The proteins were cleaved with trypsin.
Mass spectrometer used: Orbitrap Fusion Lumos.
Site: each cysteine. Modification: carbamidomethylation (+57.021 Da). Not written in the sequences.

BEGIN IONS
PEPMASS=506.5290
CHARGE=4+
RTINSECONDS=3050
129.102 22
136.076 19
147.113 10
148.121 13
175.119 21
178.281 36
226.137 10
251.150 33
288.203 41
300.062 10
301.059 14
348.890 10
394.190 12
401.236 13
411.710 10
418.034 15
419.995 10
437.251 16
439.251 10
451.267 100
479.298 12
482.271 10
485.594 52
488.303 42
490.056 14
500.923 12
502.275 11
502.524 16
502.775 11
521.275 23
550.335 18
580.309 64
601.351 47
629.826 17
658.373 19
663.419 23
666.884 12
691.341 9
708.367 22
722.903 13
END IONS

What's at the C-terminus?
R, arginine.

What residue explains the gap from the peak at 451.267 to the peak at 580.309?
Observed difference: 129.042. Matching residue: glutamate (E). Residue mass: 129.043.

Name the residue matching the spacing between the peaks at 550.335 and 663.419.
The residue matching the gap of 113.084 is leucine or isoleucine (L/I), residue mass 113.084.

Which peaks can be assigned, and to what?
451.267 y3; 580.309 y4; 601.351 b11²⁺; 488.303 b9²⁺; 288.203 y2; 251.150 b2; 663.419 b6; 708.367 y5; 175.119 y1; 136.076 imm Y; 658.373 b12²⁺; 550.335 b5; 502.524 precursor-NH3⁴⁺ iso1; 437.251 b4; 401.236 b11³⁺; 479.298 b9-H2O²⁺; 502.775 precursor-NH3⁴⁺ iso2; 502.275 precursor-NH3⁴⁺; 226.137 y3²⁺; 411.710 y6²⁺; 439.251 b12³⁺; 691.341 y5-NH3

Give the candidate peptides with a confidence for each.
LHSVIIKPSPENQEYIR
Estimated confidence: secure, 99%

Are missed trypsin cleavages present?
No site was missed.

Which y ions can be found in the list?
y1, y2, y3, y4, y5 and y6.

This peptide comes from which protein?
tRNA uridine 5-carboxymethylaminomethyl modification enzyme MnmG (mnmG, P25812), residues 480 to 496.

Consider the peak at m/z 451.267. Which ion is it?
m/z 451.267 = y3; the last 3 residues (YIR), charge 1+.